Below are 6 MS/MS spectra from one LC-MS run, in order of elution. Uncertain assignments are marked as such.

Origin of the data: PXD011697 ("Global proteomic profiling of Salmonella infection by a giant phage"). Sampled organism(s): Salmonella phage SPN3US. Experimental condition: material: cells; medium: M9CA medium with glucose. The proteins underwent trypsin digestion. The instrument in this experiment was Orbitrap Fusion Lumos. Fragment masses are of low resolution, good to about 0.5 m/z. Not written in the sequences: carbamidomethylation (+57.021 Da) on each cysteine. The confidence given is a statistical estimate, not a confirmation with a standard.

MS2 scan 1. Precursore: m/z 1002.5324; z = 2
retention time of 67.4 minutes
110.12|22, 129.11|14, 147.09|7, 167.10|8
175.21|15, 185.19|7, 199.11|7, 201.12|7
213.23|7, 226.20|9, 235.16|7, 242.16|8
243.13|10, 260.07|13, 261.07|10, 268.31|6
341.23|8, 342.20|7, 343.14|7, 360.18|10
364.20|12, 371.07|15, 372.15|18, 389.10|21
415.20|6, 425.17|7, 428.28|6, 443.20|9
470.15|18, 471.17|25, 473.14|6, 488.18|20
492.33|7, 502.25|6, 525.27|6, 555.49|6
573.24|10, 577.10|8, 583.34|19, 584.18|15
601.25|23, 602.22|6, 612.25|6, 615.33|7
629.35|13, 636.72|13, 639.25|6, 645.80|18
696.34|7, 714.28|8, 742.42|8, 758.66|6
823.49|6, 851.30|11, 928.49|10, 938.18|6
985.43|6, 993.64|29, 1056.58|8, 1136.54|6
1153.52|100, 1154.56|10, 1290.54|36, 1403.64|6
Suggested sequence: QMEVLIHPQSVIHSMVR, probability 99%
PTMs: none
Bonds covered: 12 of 16
Order not shown by the fragments: Q1-M2, S10-V11, S14-V16
Fragment annotation:
110.12|22 <immonium H>, 129.11|14 <?>, 147.09|7 <?>, 167.10|8 <?>
175.21|15 <y1>, 185.19|7 <?>, 199.11|7 <?>, 201.12|7 <?>
213.23|7 <?>, 226.20|9 <?>, 235.16|7 <?>, 242.16|8 <b2-H2O>
243.13|10 <b2-NH3>, 260.07|13 <b2>, 261.07|10 <?>, 268.31|6 <?>
341.23|8 <?>, 342.20|7 <?>, 343.14|7 <?>, 360.18|10 <?>
364.20|12 <?>, 371.07|15 <b3-H2O>, 372.15|18 <b3-NH3>, 389.10|21 <b3>
415.20|6 <?>, 425.17|7 <?>, 428.28|6 <?>, 443.20|9 <?>
470.15|18 <b4-H2O>, 471.17|25 <b4-NH3>, 473.14|6 <?>, 488.18|20 <b4>
492.33|7 <y4>, 502.25|6 <?>, 525.27|6 <?>, 555.49|6 <?>
573.24|10 <a5>, 577.10|8 <?>, 583.34|19 <b5-H2O>, 584.18|15 <?>
601.25|23 <b5>, 602.22|6 <b5 M+1>, 612.25|6 <y5-NH3>, 615.33|7 <?>
629.35|13 <y5>, 636.72|13 <?>, 639.25|6 <?>, 645.80|18 <y11 2+>
696.34|7 <b6-H2O>, 714.28|8 <b6>, 742.42|8 <y6>, 758.66|6 <?>
823.49|6 <?>, 851.30|11 <b7>, 928.49|10 <y8>, 938.18|6 <?>
985.43|6 <?>, 993.64|29 <parent-H2O 2+>, 1056.58|8 <y9>, 1136.54|6 <y10-NH3>
1153.52|100 <y10>, 1154.56|10 <y10 M+1>, 1290.54|36 <y11>, 1403.64|6 <y12>

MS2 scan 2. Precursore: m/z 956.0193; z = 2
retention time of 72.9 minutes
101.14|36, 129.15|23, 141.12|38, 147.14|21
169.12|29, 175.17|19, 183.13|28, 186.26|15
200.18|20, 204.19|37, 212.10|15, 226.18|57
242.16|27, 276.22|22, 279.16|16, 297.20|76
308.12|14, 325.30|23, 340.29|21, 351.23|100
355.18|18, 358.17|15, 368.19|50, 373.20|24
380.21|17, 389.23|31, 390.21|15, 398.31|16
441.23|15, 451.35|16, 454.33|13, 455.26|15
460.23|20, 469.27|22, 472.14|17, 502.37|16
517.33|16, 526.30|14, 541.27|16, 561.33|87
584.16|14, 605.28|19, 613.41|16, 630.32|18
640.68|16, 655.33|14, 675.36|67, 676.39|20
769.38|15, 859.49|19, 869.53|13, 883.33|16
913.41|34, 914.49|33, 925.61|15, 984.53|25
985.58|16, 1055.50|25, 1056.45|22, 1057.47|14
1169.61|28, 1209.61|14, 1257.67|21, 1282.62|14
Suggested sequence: LQM[Oxidation]QLIIAAPENISPEK, probability 90%
PTMs: oxidation on M3
Bonds covered: 11 of 16
Order not shown by the fragments: L1-Q2, P10-I13
Fragment annotation:
101.14|36 <?>, 129.15|23 <y1-H2O>, 141.12|38 <?>, 147.14|21 <y1>
169.12|29 <?>, 175.17|19 <?>, 183.13|28 <?>, 186.26|15 <?>
200.18|20 <?>, 204.19|37 <?>, 212.10|15 <?>, 226.18|57 <?>
242.16|27 <b2>, 276.22|22 <y2>, 279.16|16 <?>, 297.20|76 <?>
308.12|14 <?>, 325.30|23 <?>, 340.29|21 <?>, 351.23|100 <?>
355.18|18 <y3-H2O>, 358.17|15 <?>, 368.19|50 <?>, 373.20|24 <y3>
380.21|17 <?>, 389.23|31 <b3>, 390.21|15 <?>, 398.31|16 <?>
441.23|15 <?>, 451.35|16 <?>, 454.33|13 <?>, 455.26|15 <?>
460.23|20 <y4>, 469.27|22 <?>, 472.14|17 <?>, 502.37|16 <?>
517.33|16 <b4>, 526.30|14 <?>, 541.27|16 <?>, 561.33|87 <?>
584.16|14 <?>, 605.28|19 <?>, 613.41|16 <b5-NH3>, 630.32|18 <b5>
640.68|16 <?>, 655.33|14 <?>, 675.36|67 <?>, 676.39|20 <?>
769.38|15 <?>, 859.49|19 <?>, 869.53|13 <?>, 883.33|16 <?>
913.41|34 <y8>, 914.49|33 <?>, 925.61|15 <?>, 984.53|25 <y9>
985.58|16 <y9 M+1>, 1055.50|25 <y10>, 1056.45|22 <?>, 1057.47|14 <?>
1169.61|28 <?>, 1209.61|14 <?>, 1257.67|21 <?>, 1282.62|14 <?>

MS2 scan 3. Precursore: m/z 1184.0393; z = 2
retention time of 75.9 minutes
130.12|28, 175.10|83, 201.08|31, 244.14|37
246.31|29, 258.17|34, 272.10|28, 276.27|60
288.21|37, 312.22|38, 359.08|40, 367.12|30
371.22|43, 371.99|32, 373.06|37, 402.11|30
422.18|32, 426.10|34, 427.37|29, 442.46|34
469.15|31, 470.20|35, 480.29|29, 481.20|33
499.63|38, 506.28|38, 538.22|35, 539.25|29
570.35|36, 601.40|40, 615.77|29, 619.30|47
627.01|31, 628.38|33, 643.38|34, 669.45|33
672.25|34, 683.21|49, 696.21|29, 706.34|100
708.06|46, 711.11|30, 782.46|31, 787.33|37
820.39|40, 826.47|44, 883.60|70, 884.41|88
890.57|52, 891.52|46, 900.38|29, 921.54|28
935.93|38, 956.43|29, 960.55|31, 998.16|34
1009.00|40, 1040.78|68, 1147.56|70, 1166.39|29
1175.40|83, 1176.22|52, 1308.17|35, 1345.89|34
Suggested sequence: EASPLCEGDTCGAEALSLM[Oxidation]LAR, probability 99%
PTMs: oxidation on M19
Bonds covered: 11 of 21
Order not shown by the fragments: E1-A2, P4-E7, G8-C11, G12-E14, A15-L16
Fragment annotation:
130.12|28 <?>, 175.10|83 <y1>, 201.08|31 <b2>, 244.14|37 <?>
246.31|29 <y2>, 258.17|34 <?>, 272.10|28 <?>, 276.27|60 <?>
288.21|37 <b3>, 312.22|38 <?>, 359.08|40 <y3>, 367.12|30 <b4-H2O>
371.22|43 <?>, 371.99|32 <?>, 373.06|37 <?>, 402.11|30 <?>
422.18|32 <?>, 426.10|34 <?>, 427.37|29 <?>, 442.46|34 <?>
469.15|31 <?>, 470.20|35 <?>, 480.29|29 <b5-H2O>, 481.20|33 <?>
499.63|38 <?>, 506.28|38 <y4>, 538.22|35 <?>, 539.25|29 <?>
570.35|36 <?>, 601.40|40 <?>, 615.77|29 <?>, 619.30|47 <y5>
627.01|31 <?>, 628.38|33 <?>, 643.38|34 <?>, 669.45|33 <?>
672.25|34 <?>, 683.21|49 <?>, 696.21|29 <?>, 706.34|100 <y6>
708.06|46 <?>, 711.11|30 <?>, 782.46|31 <?>, 787.33|37 <b7>
820.39|40 <?>, 826.47|44 <?>, 883.60|70 <?>, 884.41|88 <?>
890.57|52 <y8>, 891.52|46 <?>, 900.38|29 <?>, 921.54|28 <?>
935.93|38 <?>, 956.43|29 <?>, 960.55|31 <?>, 998.16|34 <?>
1009.00|40 <?>, 1040.78|68 <?>, 1147.56|70 <y11>, 1166.39|29 <?>
1175.40|83 <?>, 1176.22|52 <?>, 1308.17|35 <?>, 1345.89|34 <?>

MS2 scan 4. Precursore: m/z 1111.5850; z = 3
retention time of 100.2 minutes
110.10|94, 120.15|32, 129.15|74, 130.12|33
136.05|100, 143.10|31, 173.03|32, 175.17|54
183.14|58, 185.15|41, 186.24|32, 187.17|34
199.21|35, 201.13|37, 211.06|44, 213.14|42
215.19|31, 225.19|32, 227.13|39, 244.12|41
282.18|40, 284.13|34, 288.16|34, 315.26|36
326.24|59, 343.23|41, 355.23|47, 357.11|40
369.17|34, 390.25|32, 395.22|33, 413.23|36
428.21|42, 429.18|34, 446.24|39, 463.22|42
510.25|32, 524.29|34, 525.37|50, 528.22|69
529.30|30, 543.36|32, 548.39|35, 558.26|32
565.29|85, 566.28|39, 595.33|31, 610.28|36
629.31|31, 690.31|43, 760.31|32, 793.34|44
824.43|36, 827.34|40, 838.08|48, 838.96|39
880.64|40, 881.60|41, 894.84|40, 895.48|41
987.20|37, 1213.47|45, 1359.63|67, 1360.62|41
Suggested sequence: DADKLFHSEAVPIDHLIAPEQLVIDNIYR as its M+1 isotope, probability 90%
PTMs: none
Bonds covered: 8 of 28
Order not shown by the fragments: D1-F6, S8-V11, P12-L16, I17-A18, P19-V23, I24-D25, N26-Y28
Fragment annotation:
110.10|94 <immonium H>, 120.15|32 <immonium F>, 129.15|74 <?>, 130.12|33 <?>
136.05|100 <immonium Y>, 143.10|31 <?>, 173.03|32 <?>, 175.17|54 <y1>
183.14|58 <?>, 185.15|41 <?>, 186.24|32 <?>, 187.17|34 <?>
199.21|35 <?>, 201.13|37 <?>, 211.06|44 <?>, 213.14|42 <?>
215.19|31 <?>, 225.19|32 <?>, 227.13|39 <?>, 244.12|41 <?>
282.18|40 <?>, 284.13|34 <?>, 288.16|34 <?>, 315.26|36 <?>
326.24|59 <?>, 343.23|41 <?>, 355.23|47 <?>, 357.11|40 <?>
369.17|34 <?>, 390.25|32 <?>, 395.22|33 <?>, 413.23|36 <?>
428.21|42 <?>, 429.18|34 <?>, 446.24|39 <?>, 463.22|42 <?>
510.25|32 <?>, 524.29|34 <?>, 525.37|50 <?>, 528.22|69 <?>
529.30|30 <?>, 543.36|32 <?>, 548.39|35 <?>, 558.26|32 <?>
565.29|85 <y4>, 566.28|39 <y4 M+1>, 595.33|31 <?>, 610.28|36 <?>
629.31|31 <?>, 690.31|43 <b6>, 760.31|32 <?>, 793.34|44 <y6>
824.43|36 <?>, 827.34|40 <b7>, 838.08|48 <?>, 838.96|39 <?>
880.64|40 <?>, 881.60|41 <?>, 894.84|40 <b16 2+>, 895.48|41 <?>
987.20|37 <b18 2+>, 1213.47|45 <b11>, 1359.63|67 <y11>, 1360.62|41 <y11 M+1>

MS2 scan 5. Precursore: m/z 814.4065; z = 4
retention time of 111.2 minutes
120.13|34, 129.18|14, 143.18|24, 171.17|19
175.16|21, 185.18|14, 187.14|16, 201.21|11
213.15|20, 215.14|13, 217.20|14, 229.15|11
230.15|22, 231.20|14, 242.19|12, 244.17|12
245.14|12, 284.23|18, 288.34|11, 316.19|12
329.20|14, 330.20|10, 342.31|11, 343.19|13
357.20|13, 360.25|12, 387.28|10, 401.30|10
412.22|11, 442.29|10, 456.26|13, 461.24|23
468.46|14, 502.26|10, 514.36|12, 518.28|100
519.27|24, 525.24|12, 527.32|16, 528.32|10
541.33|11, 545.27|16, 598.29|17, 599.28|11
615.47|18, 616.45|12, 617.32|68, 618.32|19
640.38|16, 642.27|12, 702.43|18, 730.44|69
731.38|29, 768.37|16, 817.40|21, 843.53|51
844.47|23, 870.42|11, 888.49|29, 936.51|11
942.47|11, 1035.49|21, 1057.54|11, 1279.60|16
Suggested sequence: GINESDMVLM[Oxidation]PDASTAVIDPFFADSTLIIR, probability 65%; GINESDM[Oxidation]VLMPDASTAVIDPFFADSTLIIR, probability 25%
Fragment annotation for the first candidate:
120.13|34 <immonium F>, 129.18|14 <?>, 143.18|24 <a2 or b3 2+>, 171.17|19 <b2>
175.16|21 <y1>, 185.18|14 <?>, 187.14|16 <?>, 201.21|11 <y3 2+>
213.15|20 <?>, 215.14|13 <?>, 217.20|14 <?>, 229.15|11 <?>
230.15|22 <?>, 231.20|14 <?>, 242.19|12 <?>, 244.17|12 <?>
245.14|12 <?>, 284.23|18 <?>, 288.34|11 <y2>, 316.19|12 <?>
329.20|14 <?>, 330.20|10 <?>, 342.31|11 <?>, 343.19|13 <?>
357.20|13 <?>, 360.25|12 <?>, 387.28|10 <?>, 401.30|10 <y3>
412.22|11 <?>, 442.29|10 <?>, 456.26|13 <?>, 461.24|23 <?>
468.46|14 <?>, 502.26|10 <?>, 514.36|12 <y4>, 518.28|100 <y9 2+>
519.27|24 <?>, 525.24|12 <?>, 527.32|16 <?>, 528.32|10 <?>
541.33|11 <?>, 545.27|16 <?>, 598.29|17 <b6-H2O or y5-NH3>, 599.28|11 <?>
615.47|18 <y5>, 616.45|12 <?>, 617.32|68 <?>, 618.32|19 <?>
640.38|16 <y11 2+>, 642.27|12 <?>, 702.43|18 <y6>, 730.44|69 <?>
731.38|29 <?>, 768.37|16 <?>, 817.40|21 <y7>, 843.53|51 <?>
844.47|23 <?>, 870.42|11 <y8-H2O>, 888.49|29 <y8>, 936.51|11 <?>
942.47|11 <b9-NH3>, 1035.49|21 <y9>, 1057.54|11 <?>, 1279.60|16 <y11>

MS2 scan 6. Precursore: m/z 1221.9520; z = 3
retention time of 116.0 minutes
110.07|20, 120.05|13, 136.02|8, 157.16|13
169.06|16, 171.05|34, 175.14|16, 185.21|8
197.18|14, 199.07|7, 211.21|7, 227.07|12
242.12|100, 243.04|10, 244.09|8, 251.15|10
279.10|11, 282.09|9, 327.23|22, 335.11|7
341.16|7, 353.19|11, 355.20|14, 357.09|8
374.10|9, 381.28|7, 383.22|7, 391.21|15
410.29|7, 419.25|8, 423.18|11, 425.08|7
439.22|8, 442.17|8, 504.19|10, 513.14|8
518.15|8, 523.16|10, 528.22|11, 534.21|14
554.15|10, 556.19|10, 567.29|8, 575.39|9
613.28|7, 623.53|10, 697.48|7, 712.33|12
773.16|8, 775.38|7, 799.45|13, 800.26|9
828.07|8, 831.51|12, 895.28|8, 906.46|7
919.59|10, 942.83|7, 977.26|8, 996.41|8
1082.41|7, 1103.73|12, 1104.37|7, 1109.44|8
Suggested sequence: VAAIPALHDVSEFIHFACTSEDINNLSHALMLK, probability 90%
PTMs: only the fixed ones
Bonds covered: 9 of 32
Order not shown by the fragments: V1-A2, P5-A6, L7-L26, M31-K33
Fragment annotation:
110.07|20 <immonium H>, 120.05|13 <immonium F>, 136.02|8 <?>, 157.16|13 <?>
169.06|16 <?>, 171.05|34 <b2>, 175.14|16 <?>, 185.21|8 <?>
197.18|14 <?>, 199.07|7 <?>, 211.21|7 <?>, 227.07|12 <?>
242.12|100 <b3>, 243.04|10 <?>, 244.09|8 <?>, 251.15|10 <?>
279.10|11 <?>, 282.09|9 <?>, 327.23|22 <a4>, 335.11|7 <?>
341.16|7 <?>, 353.19|11 <?>, 355.20|14 <b4>, 357.09|8 <?>
374.10|9 <?>, 381.28|7 <?>, 383.22|7 <?>, 391.21|15 <y3>
410.29|7 <?>, 419.25|8 <?>, 423.18|11 <?>, 425.08|7 <?>
439.22|8 <?>, 442.17|8 <?>, 504.19|10 <y4>, 513.14|8 <?>
518.15|8 <?>, 523.16|10 <b6>, 528.22|11 <?>, 534.21|14 <?>
554.15|10 <?>, 556.19|10 <?>, 567.29|8 <?>, 575.39|9 <y5>
613.28|7 <?>, 623.53|10 <?>, 697.48|7 <?>, 712.33|12 <y6>
773.16|8 <?>, 775.38|7 <?>, 799.45|13 <y7>, 800.26|9 <?>
828.07|8 <?>, 831.51|12 <?>, 895.28|8 <?>, 906.46|7 <?>
919.59|10 <?>, 942.83|7 <?>, 977.26|8 <?>, 996.41|8 <?>
1082.41|7 <?>, 1103.73|12 <?>, 1104.37|7 <?>, 1109.44|8 <?>